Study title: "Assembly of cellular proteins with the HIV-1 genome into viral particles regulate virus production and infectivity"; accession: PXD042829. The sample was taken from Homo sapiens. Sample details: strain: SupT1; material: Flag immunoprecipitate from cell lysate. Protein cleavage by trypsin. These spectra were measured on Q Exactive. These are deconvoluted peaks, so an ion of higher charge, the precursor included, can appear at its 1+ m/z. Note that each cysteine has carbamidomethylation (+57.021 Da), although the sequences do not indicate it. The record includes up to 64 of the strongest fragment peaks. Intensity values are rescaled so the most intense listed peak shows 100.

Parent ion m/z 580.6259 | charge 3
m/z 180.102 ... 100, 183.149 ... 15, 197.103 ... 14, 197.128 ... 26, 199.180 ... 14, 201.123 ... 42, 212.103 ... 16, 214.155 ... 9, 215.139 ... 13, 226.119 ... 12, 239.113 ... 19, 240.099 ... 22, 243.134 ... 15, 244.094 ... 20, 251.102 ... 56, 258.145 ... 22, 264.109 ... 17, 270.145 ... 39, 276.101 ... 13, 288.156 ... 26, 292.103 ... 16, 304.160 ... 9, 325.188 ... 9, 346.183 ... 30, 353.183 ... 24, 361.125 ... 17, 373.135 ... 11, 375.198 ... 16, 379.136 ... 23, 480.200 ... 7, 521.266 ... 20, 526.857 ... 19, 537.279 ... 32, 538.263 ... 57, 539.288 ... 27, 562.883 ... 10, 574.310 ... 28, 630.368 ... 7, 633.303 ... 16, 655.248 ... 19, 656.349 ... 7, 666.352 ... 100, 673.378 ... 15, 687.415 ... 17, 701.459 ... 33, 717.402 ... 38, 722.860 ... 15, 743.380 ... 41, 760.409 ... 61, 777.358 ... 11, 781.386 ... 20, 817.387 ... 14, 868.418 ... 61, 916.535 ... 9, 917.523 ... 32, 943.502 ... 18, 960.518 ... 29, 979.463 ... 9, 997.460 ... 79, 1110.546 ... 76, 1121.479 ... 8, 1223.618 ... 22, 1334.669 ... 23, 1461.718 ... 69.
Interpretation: LM[Oxidation]QQLLESDKYAER (0.99)
Calculated monoisotopic mass: 1738.8560 Da
Bonds covered: 9 of 13
Source protein: Stalled ribosome sensor GCN1 (GCN1, Q92616)
Residues: 1381-1394
Species: Homo sapiens
Stretches of unproven order: L1-Q4, E13-R14
Peak annotations: [(197.128, "b(2)-CH4SO+"), (304.160, "y(2)+"), (325.188, "b(3)-CH4SO+"), (375.198, "y(3)+"), (538.263, "y(4)+"), (666.352, "y(5)+"), (781.386, "y(6)+"), (868.418, "y(7)+"), (979.463, "y(8)-H2O+"), (997.460, "y(8)+"), (1110.546, "y(9)+"), (1223.618, "y(10)+"), (1334.669, "y(11)-NH3+"), (1461.718, "y(12)-H2O+")]